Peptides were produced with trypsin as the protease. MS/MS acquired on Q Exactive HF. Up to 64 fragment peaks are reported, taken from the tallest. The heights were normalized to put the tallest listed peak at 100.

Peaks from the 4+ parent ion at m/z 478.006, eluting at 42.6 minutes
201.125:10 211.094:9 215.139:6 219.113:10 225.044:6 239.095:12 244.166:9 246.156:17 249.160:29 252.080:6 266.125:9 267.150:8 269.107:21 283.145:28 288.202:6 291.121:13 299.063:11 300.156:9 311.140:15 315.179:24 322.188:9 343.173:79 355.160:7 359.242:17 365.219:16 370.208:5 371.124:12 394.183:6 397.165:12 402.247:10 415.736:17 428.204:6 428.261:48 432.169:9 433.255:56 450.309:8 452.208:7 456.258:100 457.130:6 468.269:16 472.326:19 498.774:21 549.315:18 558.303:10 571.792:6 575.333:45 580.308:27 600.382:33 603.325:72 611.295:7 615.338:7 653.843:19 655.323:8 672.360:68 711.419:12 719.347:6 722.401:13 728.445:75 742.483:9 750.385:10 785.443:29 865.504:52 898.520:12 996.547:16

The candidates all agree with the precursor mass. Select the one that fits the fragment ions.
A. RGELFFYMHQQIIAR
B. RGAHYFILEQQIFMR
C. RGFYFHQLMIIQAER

RGELFFYMHQQIIAR, listed as A.

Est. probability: 99%
Interpreted peaks: y2 at 246.16, y3 at 359.24, y4 at 472.33, y5 at 600.38, y6 at 728.45, y7 at 865.50, y7^2+ at 433.26, y8 at 996.55, y8^2+ at 498.77, y9^2+ at 580.31, y10^2+ at 653.84, b3 at 343.17, b4 at 456.26, b5 at 603.33, b6 at 750.39, b11^2+ at 719.35, y6-NH3 at 711.42, y9-NH3^2+ at 571.79, a3 at 315.18, a4 at 428.26, a5 at 575.33, a6 at 722.40, int. HQ at 266.13, int. MH at 269.11, int. FY-CO at 283.15, int. GEL at 300.16, int. FY at 311.14, int. QQI at 370.21, int. HQQ at 394.18, int. MHQ at 397.17, int. YMH at 432.17
Probably co-isolated: LYGDSLIGFGVHR/3 at m/z 478.59, with y4 at 468.27, y5 at 615.34, y6 at 672.36, y7 at 785.44